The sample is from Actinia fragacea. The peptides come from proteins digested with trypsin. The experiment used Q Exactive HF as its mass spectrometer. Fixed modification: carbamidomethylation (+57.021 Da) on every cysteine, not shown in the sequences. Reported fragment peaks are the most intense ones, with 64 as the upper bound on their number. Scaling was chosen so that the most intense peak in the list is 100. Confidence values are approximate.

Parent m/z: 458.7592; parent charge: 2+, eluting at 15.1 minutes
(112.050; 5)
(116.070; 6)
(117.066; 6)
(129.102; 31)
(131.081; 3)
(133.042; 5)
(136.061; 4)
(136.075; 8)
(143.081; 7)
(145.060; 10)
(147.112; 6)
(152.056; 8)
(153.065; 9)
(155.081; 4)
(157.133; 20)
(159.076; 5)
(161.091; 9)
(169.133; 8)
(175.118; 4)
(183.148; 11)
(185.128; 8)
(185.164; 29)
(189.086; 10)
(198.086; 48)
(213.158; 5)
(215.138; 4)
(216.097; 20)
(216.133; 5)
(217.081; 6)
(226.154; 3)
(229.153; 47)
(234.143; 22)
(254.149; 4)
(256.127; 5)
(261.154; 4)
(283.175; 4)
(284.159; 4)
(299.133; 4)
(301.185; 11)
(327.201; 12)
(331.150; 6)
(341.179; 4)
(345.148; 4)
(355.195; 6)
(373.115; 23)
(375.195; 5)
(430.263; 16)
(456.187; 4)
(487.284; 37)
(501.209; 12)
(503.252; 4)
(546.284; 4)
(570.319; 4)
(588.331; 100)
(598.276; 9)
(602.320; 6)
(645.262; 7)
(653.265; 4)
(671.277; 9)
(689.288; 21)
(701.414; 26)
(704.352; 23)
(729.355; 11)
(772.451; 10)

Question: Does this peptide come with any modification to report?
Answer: None to report.

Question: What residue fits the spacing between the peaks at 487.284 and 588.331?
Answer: A difference of 101.047 is observed; it matches threonine (T), residue mass 101.048.

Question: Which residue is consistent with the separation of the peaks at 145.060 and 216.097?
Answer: Delta = 71.037; match: alanine (A) (residue mass 71.037).

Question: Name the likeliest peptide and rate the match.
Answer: GSAITGPVSK, probability 0.99

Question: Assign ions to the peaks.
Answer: 117.066 -> a2 | 129.102 -> y1-H2O | 145.060 -> b2 | 147.112 -> y1 | 198.086 -> b3-H2O | 216.097 -> b3 | 216.133 -> y2-H2O | 234.143 -> y2 | 254.149 -> int GPV | 256.127 -> int TGP | 284.159 -> int PVS | 341.179 -> int GPVS | 355.195 -> int TGPV | 430.263 -> y4 | 487.284 -> y5 | 570.319 -> y6-H2O | 588.331 -> y6 | 701.414 -> y7 | 772.451 -> y8

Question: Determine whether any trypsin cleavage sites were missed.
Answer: Missed cleavages: none.

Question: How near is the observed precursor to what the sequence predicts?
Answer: A theoretical m/z of 458.7585 puts the error at +1.4 ppm.

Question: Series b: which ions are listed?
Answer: b2 and b3.